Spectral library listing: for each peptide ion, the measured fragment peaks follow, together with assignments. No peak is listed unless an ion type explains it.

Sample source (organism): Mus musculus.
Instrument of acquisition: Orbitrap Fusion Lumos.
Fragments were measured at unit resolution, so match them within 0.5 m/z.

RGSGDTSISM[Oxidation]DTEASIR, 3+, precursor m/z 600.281
129.09 36 a1
175.08 32 y1
446.25 50 y4
473.17 43 b5
556.17 23 b6-H2O
574.24 27 b6
575.27 46 y5
633.24 27 a7
643.27 59 b7-H2O
661.22 100 b7
662.22 40 b7 isotope
676.33 57 y6
774.38 47 b8
791.33 83 y7
792.34 30 y7 isotope
843.43 20 b9-H2O
1025.45 29 y9
Posterior probability: 0.99